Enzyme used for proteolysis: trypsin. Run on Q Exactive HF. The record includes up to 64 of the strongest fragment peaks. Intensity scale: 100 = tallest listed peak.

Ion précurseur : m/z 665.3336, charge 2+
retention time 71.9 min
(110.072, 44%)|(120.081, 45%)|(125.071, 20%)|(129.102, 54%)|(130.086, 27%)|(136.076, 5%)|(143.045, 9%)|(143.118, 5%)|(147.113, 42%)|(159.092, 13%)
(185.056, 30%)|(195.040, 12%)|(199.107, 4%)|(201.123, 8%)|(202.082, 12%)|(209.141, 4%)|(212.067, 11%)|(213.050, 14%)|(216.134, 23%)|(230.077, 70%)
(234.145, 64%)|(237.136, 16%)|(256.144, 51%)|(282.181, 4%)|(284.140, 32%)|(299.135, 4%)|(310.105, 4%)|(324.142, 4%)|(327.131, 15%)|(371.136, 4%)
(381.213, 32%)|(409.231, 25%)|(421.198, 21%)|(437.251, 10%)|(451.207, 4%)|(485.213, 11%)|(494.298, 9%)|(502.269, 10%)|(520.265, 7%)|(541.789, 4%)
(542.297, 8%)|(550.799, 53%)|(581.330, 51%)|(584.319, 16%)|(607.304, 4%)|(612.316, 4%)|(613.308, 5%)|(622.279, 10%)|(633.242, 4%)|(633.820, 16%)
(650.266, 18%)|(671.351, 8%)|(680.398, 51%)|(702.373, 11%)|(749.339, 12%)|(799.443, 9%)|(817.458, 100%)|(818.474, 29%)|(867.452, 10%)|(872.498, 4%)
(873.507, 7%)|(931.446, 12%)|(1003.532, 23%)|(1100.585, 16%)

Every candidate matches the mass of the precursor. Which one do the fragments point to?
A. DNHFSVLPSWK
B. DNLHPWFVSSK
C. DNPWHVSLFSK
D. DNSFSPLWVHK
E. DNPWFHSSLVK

C. b and y ion matches: 4 for A, 5 for B, 16 for C, 4 for D and 9 for E.

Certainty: 0.99
Peak identities: 110.072 (imm H); 120.081 (imm F); 129.102 (y1-18); 130.086 (y1-17); 147.113 (y1); 159.092 (imm W); 201.123 (internal SL); 202.082 (a2); 209.141 (internal HV-28); 212.067 (b2-18); 213.050 (b2-17); 216.134 (y2-18); 230.077 (b2); 234.145 (y2); 237.136 (internal HV); 256.144 (internal PW-28); 284.140 (internal PW); 299.135 (a3); 310.105 (b3-17); 327.131 (b3); 381.213 (y3); 409.231 (y7(2+)); 421.198 (internal PWH); 437.251 (internal HVSL); 494.298 (y4); 502.269 (y8(2+)); 520.265 (internal PWHV); 541.789 (y9-18(2+)); 550.799 (y9(2+)); 581.330 (y5); 633.242 (b5-17); 650.266 (b5); 680.398 (y6); 749.339 (b6); 799.443 (y7-18); 817.458 (y7); 931.446 (b8-18); 1003.532 (y8); 1100.585 (y9)